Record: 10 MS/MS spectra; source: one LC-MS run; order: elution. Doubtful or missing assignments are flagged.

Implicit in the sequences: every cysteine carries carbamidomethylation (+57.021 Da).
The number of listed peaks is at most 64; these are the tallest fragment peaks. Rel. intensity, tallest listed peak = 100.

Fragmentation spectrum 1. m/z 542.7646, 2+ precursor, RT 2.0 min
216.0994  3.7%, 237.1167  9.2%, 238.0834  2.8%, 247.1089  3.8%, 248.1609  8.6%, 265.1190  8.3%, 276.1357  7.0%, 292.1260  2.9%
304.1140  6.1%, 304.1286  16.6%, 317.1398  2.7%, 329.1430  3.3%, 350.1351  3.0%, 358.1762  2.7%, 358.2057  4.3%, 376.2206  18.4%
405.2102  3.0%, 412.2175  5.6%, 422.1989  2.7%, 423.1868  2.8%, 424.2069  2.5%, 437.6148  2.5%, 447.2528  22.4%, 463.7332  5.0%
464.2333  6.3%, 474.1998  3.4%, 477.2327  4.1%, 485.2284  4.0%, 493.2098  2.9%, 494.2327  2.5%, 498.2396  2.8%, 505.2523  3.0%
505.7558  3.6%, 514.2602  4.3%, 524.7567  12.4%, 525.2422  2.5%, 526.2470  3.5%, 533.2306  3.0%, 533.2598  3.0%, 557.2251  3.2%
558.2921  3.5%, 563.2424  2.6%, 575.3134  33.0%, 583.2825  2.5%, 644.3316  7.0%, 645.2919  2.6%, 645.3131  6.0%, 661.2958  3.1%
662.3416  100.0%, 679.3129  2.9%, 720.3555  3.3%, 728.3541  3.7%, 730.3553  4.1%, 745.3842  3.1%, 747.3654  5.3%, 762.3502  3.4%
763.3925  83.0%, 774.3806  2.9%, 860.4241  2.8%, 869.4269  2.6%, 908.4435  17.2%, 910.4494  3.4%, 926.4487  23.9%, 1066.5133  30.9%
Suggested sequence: GTYTSQAQTK, near certain
Monoisotopic mass: 1083.5197 Da | Explained intensity: 67% | Bond coverage: 8 of 9 | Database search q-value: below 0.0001
Matched peaks: internal SQ at 216.10 | internal TY-18 at 247.11 | y2 at 248.16 | internal TY at 265.12 | b3-18 at 304.13 | y3-18 at 358.21 | y3 at 376.22 | b4 at 423.19 | y4 at 447.25 | y8(2+) at 463.73 | y9-18(2+) at 505.25 | y9-18(2+) 13C at 505.76 | y9(2+) at 514.26 | y5-17 at 558.29 | y5 at 575.31 | y6-18 at 644.33 | y6-17 at 645.31 | y6 at 662.34 | y7-18 at 745.38 | y7 at 763.39 | y8-18 at 908.44 | y8 at 926.45

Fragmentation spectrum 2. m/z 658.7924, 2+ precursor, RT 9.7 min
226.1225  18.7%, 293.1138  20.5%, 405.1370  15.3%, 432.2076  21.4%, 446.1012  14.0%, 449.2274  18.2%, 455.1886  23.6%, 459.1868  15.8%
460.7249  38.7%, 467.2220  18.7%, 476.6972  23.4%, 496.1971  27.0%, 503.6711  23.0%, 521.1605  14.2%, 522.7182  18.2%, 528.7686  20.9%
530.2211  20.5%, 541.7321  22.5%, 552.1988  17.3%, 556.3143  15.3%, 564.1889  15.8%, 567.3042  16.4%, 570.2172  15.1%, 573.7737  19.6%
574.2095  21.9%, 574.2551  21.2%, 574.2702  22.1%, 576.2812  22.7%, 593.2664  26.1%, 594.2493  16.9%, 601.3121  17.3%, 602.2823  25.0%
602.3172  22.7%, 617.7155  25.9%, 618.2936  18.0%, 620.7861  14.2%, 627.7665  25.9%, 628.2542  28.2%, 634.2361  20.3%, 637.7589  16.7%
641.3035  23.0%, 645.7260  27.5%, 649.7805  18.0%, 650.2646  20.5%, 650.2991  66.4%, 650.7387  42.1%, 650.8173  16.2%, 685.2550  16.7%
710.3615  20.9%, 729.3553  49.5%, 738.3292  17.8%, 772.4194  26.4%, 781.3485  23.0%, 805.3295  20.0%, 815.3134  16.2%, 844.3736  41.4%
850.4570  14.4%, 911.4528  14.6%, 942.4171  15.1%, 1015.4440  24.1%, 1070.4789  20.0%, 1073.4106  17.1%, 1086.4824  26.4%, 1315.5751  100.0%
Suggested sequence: ETAGNDYVYER, very likely
Monoisotopic mass: 1315.5681 Da | Explained intensity: 14% | Bond coverage: 5 of 10 | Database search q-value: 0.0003
Matched peaks: b5-18 at 455.19 | y3 at 467.22 | b6-18 at 570.22 | prec-18(2+) at 649.78 | y5 at 729.36 | y6 at 844.37 | y8 at 1015.44 | y9 at 1086.48

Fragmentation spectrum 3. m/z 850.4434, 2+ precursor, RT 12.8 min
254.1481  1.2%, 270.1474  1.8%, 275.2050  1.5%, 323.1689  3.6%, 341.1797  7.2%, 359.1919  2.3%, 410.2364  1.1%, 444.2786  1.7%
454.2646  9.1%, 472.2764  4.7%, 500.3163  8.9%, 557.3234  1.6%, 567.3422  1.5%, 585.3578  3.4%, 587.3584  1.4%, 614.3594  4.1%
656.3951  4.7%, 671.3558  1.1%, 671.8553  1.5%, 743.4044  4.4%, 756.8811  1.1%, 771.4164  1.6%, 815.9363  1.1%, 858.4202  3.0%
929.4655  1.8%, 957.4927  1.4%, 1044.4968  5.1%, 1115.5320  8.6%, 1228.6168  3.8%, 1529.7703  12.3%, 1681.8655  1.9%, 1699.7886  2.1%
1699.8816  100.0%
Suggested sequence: AVTSIIADADENPQKK, near certain
Monoisotopic mass: 1698.8788 Da | Explained intensity: 93% | Bond coverage: 11 of 15 | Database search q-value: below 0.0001
Matched peaks: b3-18 at 254.15 | y2 at 275.21 | b4-18 at 341.18 | b4 at 359.19 | a5 at 444.28 | b5-18 at 454.26 | b5 at 472.28 | y4 at 500.32 | b6-18 at 567.34 | b6 at 585.36 | y5 at 614.36 | b7 at 656.40 | y12(2+) at 671.36 | y12(2+) 13C at 671.86 | y6 at 743.40 | y14-17(2+) at 756.88 | b8 at 771.42 | y7 at 858.42 | y8 at 929.47 | b10 at 957.49 | y9 at 1044.50 | y10 at 1115.53 | y11 at 1228.62 | y14 at 1529.77 | prec at 1699.88

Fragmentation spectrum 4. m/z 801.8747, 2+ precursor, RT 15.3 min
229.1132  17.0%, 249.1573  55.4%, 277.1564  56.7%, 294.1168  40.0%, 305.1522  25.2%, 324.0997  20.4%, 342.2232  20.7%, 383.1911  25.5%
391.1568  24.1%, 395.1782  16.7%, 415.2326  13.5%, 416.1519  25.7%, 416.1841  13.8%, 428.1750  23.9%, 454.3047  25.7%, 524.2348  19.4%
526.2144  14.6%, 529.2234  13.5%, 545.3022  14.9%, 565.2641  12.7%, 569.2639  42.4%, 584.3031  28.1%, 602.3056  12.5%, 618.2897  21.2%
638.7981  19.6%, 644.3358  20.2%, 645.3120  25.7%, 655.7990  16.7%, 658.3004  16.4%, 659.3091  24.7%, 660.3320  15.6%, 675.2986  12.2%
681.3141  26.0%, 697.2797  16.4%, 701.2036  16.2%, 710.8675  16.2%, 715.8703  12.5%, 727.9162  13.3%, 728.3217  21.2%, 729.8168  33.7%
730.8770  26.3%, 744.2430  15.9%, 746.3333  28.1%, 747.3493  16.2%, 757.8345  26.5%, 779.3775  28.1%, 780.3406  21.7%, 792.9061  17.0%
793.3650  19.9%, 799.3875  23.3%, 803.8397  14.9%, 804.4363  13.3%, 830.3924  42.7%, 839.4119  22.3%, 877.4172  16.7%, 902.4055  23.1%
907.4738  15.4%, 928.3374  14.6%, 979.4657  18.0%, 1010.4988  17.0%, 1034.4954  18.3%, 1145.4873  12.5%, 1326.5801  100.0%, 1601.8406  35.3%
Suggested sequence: YLYEGFTAGPNDQK, toss-up
Matched peaks: b2 at 277.16 | b4 at 569.26 | prec-17(2+) at 793.37 | y10 at 1034.50

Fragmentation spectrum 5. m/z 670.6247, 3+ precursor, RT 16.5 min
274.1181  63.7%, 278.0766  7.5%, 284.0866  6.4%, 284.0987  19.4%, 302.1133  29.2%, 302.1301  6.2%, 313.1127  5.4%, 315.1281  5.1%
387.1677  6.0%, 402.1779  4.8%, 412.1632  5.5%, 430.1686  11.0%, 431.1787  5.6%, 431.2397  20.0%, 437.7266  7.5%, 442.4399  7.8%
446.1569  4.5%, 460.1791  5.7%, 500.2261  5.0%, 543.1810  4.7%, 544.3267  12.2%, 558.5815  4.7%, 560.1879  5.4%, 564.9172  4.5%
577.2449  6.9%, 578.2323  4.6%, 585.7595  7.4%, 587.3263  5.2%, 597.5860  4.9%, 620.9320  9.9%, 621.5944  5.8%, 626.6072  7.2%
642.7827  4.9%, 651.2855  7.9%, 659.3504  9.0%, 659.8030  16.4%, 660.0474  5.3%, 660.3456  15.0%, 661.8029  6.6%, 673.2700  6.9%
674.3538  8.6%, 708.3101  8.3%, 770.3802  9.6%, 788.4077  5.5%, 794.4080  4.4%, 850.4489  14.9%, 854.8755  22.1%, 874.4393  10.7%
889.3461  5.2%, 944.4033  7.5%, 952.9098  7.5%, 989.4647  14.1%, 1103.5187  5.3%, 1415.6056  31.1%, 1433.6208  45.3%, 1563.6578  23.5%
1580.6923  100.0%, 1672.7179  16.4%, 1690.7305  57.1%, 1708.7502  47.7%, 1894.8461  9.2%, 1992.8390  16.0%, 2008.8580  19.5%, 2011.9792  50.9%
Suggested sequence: DWQFDNTNDSQDLHFK, near certain
Monoisotopic mass: 2008.8551 Da | Explained intensity: 65% | Bond coverage: 11 of 15 | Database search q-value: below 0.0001
Matched peaks: a2 at 274.12 | b2-18 at 284.10 | b2 at 302.11 | a3 at 402.18 | b3-18 at 412.16 | b3 at 430.17 | y3 at 431.24 | y7(2+) at 437.73 | y4 at 544.33 | b4 at 577.24 | y11-17(2+) at 651.29 | y5 at 659.35 | y11(2+) at 659.80 | y12-18(2+) at 708.31 | y6-17 at 770.38 | y14(2+) at 854.88 | y7 at 874.44 | b7-18 at 889.35 | y8 at 989.46 | y9 at 1103.52 | y12-18 at 1415.61 | y12 at 1433.62 | y13-17 at 1563.66 | y13 at 1580.69 | y14-18 at 1690.73 | y14 at 1708.75 | y15 at 1894.85

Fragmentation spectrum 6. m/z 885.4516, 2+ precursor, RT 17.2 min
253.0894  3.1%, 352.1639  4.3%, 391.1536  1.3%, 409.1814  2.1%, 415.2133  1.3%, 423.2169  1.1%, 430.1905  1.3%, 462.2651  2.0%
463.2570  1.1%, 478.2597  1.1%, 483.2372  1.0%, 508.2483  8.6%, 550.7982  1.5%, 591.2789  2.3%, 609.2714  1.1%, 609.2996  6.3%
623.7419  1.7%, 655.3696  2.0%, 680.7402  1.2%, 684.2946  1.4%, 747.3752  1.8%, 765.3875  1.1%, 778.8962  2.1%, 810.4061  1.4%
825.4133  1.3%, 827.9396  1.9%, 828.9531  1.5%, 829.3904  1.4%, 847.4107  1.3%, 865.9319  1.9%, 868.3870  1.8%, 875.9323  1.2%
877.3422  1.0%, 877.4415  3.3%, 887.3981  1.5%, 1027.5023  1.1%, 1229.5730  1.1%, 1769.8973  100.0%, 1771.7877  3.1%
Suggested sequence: DHVGVTPLSSLSDSVTR, very likely
Monoisotopic mass: 1768.8955 Da | Explained intensity: 75% | Bond coverage: 7 of 16 | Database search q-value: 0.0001
Matched peaks: b2 at 253.09 | b3 at 352.16 | b4 at 409.18 | y4 at 462.27 | b5 at 508.25 | b6-18 at 591.28 | b6 at 609.30 | y16(2+) at 827.94 | y8-17 at 847.41 | prec at 1769.90

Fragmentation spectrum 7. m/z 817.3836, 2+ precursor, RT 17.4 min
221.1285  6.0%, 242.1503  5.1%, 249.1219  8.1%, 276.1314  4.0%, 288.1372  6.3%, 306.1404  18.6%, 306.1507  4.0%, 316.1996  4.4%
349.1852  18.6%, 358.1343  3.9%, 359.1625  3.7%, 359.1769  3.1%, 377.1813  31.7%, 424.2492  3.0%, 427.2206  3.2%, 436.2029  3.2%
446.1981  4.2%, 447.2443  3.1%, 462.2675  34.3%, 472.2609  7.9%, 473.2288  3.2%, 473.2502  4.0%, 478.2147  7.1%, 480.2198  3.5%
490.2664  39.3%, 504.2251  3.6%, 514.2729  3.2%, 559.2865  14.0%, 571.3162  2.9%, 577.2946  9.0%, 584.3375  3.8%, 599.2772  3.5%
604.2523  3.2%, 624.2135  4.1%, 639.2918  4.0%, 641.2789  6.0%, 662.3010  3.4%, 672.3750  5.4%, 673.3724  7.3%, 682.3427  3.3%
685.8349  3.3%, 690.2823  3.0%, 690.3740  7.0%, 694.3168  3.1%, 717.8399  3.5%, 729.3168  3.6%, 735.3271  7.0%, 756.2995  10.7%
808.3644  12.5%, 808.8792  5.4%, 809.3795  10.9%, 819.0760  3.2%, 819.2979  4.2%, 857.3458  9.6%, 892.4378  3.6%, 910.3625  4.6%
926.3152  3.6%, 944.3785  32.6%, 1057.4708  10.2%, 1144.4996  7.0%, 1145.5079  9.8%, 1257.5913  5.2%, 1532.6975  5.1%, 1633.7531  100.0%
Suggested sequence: TFGAISLSTDYEDSK, near certain
Monoisotopic mass: 1632.7519 Da | Explained intensity: 76% | Bond coverage: 11 of 14 | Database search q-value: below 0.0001
Matched peaks: a2 at 221.13 | internal GAI at 242.15 | b2 at 249.12 | internal FGA at 276.13 | b3-18 at 288.14 | b3 at 306.14 | a4 at 349.19 | b4-18 at 359.18 | b4 at 377.18 | a5 at 462.27 | b5-18 at 472.26 | y4 at 478.21 | b5 at 490.27 | b6-18 at 559.29 | b6 at 577.29 | y5 at 641.28 | b7-18 at 672.38 | b7 at 690.37 | y6 at 756.30 | prec-18(2+) at 808.36 | prec-17(2+) at 808.88 | y7 at 857.35 | y8 at 944.38 | y9 at 1057.47 | y10 at 1144.50 | y10 13C at 1145.51 | y11 at 1257.59 | y14 at 1532.70 | prec at 1633.75

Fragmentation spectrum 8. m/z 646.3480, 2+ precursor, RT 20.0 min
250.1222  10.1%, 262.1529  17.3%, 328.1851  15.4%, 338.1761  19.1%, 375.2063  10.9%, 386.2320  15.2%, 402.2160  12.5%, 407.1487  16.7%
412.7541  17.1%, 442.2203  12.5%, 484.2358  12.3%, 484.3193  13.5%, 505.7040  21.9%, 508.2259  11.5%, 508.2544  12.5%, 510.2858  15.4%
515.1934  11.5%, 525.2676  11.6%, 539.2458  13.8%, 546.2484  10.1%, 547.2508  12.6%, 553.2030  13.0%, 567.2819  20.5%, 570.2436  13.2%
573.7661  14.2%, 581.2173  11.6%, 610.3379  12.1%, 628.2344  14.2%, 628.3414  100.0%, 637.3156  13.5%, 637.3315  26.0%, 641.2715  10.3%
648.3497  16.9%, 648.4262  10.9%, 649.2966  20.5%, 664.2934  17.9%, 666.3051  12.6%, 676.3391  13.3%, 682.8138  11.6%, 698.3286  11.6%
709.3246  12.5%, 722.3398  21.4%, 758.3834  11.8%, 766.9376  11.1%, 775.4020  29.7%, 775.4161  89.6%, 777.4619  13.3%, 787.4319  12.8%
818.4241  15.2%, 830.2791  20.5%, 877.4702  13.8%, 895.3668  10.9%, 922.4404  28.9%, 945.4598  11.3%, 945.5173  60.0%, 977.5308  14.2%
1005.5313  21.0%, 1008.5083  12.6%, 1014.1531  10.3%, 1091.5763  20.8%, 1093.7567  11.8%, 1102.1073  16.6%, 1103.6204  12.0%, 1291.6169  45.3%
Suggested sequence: SIDVNELNFIK, toss-up
Matched peaks: prec-18(2+) at 637.33 | b6-17 at 641.27 | y7 at 877.47 | y9 at 1091.58

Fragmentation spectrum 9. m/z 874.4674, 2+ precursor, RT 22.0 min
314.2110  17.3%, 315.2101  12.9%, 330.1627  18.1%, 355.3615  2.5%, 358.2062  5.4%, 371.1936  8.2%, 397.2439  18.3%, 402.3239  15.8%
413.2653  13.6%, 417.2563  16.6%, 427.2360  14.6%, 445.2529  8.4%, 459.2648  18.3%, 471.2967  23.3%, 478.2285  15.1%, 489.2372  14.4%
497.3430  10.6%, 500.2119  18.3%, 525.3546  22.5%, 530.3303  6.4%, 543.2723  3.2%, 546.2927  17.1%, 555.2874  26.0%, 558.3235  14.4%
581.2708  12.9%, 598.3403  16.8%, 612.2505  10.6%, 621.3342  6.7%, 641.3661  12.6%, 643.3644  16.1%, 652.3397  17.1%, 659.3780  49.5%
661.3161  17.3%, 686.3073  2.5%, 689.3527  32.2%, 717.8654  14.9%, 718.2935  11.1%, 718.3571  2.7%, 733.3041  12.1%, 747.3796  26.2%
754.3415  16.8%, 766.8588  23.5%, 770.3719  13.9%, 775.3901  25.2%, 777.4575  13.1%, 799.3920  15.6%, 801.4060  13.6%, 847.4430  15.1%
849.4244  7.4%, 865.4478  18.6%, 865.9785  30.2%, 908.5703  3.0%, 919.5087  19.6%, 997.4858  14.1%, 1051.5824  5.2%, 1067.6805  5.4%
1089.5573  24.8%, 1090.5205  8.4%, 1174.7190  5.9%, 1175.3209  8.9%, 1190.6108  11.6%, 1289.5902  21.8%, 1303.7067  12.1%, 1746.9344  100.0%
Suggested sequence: SLIMLTPQEQEAFLK, very likely
Monoisotopic mass: 1746.9226 Da | Explained intensity: 26% | Bond coverage: 4 of 14 | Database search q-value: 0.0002
Matched peaks: b3 at 314.21 | a4 at 417.26 | b4-18 at 427.24 | b4 at 445.25 | internal IMLT at 459.26 | internal LIML at 471.30 | b5 at 558.32 | b6-18 at 641.37 | y11(2+) at 652.34 | b6 at 659.38 | y12(2+) at 717.87 | prec-18(2+) at 865.45 | y9 at 1089.56 | y10 at 1190.61 | y11 at 1303.71

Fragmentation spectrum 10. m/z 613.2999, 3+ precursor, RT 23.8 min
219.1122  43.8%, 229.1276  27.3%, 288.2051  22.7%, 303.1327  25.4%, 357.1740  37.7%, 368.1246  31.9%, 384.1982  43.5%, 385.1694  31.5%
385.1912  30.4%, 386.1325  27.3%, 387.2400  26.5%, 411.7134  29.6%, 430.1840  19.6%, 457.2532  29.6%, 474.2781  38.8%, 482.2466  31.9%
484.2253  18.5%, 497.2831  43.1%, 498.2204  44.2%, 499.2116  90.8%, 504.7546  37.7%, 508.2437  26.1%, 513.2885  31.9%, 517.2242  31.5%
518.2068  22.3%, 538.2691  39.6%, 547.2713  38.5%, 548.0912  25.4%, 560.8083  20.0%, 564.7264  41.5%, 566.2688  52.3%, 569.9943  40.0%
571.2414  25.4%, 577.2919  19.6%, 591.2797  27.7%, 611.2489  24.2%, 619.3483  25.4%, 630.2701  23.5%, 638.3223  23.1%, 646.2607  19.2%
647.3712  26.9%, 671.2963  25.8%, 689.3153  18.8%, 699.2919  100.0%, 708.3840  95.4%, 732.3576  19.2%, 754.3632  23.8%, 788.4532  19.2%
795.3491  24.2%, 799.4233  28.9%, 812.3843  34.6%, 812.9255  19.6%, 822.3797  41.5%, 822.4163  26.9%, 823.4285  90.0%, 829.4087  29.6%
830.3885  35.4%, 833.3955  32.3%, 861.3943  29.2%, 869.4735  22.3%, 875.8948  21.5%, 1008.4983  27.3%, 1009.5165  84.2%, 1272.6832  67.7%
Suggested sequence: AELDSNSLWNAYWLR, very likely
Monoisotopic mass: 1836.8795 Da | Explained intensity: 27% | Bond coverage: 6 of 14 | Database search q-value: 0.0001
Matched peaks: y3-17(2+) at 229.13 | y2 at 288.21 | y6(2+) at 411.71 | y3-17 at 457.25 | y3 at 474.28 | b5-18 at 498.22 | y7(2+) at 504.75 | b6 at 630.27 | b7-18 at 699.29 | y5 at 708.38 | y12-17(2+) at 754.36 | b8-18 at 812.38 | y6 at 822.42 | b8 at 830.39 | y7 at 1008.50

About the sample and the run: Derived from Saccharomyces cerevisiae. Sample conditions: strain: BY4741; material: isolated vacuoles; genotype: vps35 deletion; time: stationary phase. The proteins had been digested by trypsin. Tandem mass spectra were obtained on timsTOF Pro.